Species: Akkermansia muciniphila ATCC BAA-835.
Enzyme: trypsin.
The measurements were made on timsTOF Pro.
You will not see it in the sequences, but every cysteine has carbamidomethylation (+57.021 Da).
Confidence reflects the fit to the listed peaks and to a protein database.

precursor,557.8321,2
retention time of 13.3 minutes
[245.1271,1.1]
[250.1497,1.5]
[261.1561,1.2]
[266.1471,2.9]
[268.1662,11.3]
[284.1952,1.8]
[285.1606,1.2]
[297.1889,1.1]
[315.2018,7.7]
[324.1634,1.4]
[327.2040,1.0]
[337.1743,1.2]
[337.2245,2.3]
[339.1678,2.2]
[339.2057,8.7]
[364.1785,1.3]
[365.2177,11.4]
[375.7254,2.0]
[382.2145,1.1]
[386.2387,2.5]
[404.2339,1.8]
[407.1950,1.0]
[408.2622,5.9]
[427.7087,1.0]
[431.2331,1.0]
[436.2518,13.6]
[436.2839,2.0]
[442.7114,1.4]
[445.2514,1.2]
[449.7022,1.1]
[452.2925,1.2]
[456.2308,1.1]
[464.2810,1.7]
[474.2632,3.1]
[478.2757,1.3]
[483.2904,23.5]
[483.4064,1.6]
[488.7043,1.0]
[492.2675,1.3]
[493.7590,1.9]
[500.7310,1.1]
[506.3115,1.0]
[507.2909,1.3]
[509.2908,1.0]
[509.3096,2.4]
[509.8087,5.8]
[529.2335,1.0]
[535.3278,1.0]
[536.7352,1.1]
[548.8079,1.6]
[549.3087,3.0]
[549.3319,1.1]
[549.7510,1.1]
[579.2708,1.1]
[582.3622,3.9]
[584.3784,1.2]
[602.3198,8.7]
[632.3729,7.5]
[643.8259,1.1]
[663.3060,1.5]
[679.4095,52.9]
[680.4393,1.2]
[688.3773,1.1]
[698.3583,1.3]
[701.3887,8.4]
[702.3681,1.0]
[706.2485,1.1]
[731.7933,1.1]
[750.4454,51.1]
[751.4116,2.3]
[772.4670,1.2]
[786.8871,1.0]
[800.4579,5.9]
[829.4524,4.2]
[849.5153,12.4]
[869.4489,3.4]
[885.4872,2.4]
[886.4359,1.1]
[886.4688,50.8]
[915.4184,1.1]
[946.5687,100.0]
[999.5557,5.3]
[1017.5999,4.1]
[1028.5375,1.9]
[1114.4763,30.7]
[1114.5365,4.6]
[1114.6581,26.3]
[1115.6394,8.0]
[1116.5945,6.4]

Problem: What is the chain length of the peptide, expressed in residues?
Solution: 12 amino acid residues.

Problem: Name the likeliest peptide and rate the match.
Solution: PAPVAPVPAPAK (0.99)

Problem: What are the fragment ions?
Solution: 315.2018 is y3; 386.2387 is y4; 483.2904 is y5; 582.3622 is y6; 679.4095 is y7; 750.4454 is y8; 375.7254 is y8^2; 849.5153 is y9; 946.5687 is y10; 1017.5999 is y11; 509.3096 is y11^2; 266.1471 is b3; 365.2177 is b4; 436.2518 is b5; 632.3729 is b7; 800.4579 is b9; 297.1889 is y3-H2O; 337.2245 is a4; 772.4670 is a9; 549.3087 is p-NH3^2; 1114.6581 is p; 268.1662 is internal APV; 464.2810 is internal PVAPV

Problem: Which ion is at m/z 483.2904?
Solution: m/z: 483.2904 | Ion: y5 | Description: the last 5 residues (PAPAK), charge 1+

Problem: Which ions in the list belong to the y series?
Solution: y3, y4, y5, y6, y7, y8, y9, y10 and y11.

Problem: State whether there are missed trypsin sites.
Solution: No missed sites.

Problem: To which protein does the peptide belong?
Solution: Transcriptional regulator, TraR/DksA family (Amuc_0096, B2ULP7), residues 20 to 31.